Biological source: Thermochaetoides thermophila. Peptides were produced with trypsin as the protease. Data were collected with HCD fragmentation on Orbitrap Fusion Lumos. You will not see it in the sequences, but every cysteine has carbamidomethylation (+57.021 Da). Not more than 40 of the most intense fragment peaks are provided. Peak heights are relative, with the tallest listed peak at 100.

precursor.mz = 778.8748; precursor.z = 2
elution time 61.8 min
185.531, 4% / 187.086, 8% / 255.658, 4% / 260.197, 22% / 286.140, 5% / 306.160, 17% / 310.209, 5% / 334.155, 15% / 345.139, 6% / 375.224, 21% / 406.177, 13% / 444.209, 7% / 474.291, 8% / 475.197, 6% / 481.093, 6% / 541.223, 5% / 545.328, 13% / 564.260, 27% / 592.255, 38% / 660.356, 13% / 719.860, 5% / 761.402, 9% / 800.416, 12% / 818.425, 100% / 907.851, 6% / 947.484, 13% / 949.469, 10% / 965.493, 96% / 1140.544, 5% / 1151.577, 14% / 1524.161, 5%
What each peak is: y2 260.197, y3 375.224, y4 474.291, y5 545.328, y6 660.356, y7 761.402, y8 818.425, y9 965.493, y10 1151.577, b3 406.177, b4 592.255, y8-H2O 800.416, y9-H2O 947.484, a4 564.260, int. DAV 286.140, int. FW-CO 306.160, int. FW 334.155, int. GTDA 345.139
Hits:
#1 (pyro)-QFFWFGTDAVDLK (firm)
Molecular formula: C77H101N15O20; Precursor error: +0.2 ppm; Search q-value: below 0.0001; Organism: Chaetomium thermophilum